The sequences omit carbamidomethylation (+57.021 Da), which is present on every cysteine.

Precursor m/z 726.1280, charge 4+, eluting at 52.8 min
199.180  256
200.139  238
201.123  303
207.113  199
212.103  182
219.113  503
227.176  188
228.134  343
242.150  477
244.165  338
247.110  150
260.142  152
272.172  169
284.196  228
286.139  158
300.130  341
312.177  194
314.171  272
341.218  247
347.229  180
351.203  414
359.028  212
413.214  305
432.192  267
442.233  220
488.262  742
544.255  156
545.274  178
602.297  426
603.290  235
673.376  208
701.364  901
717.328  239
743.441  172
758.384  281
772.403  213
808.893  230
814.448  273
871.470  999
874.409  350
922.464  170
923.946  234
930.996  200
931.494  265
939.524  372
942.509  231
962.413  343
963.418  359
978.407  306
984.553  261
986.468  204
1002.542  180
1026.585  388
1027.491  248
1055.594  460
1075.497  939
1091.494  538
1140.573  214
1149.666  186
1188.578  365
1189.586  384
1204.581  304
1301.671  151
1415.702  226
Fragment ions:
199.180,int. LI-CO
200.139,int. NL-CO
227.176,int. LI
228.134,int. NL
242.150,int. GLA
247.110,int. VM[Oxidation]
260.142,b_2+
284.196,int. IGL
286.139,int. GDI
300.130,int. GQN
341.218,int. NLI
351.203,y_3+
413.214,int. GQNL
432.192,b_4+
488.262,y_4+
545.274,b_5+
602.297,b_6+
603.290,y_5+
701.364,b_7+
717.328,y_6+
814.448,b_8+
871.470,b_9+
874.409,y_15++
923.946,y_16++
962.413,y_8+
963.418,y_8+ isotope
984.553,b_10+
1055.594,b_11+
1075.497,y_9+
1188.578,y_10+
1189.586,y_10+ isotope
1415.702,y_12+
Potential peptides:
1. MKGDIGVIGLAVM[Oxidation]GQNLILNMNDHGFK	80%
2. MKGDIGVIGLAVMGQNLILNM[Oxidation]NDHGFK	20%
Protein: 6-phosphogluconate dehydrogenase, decarboxylating (gnd, B6ERV5)
Protein's organism: Aliivibrio salmonicida

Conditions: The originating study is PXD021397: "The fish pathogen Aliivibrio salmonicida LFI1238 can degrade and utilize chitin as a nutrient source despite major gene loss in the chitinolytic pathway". Sample organism: Aliivibrio salmonicida LFI1238. Sample details: strain: LFI1238; medium: minimal medium with 1% beta-chitin as sole carbon source; time: mid-exponential phase. Proteolysis was carried out with trypsin. Data were collected with HCD fragmentation on Q Exactive.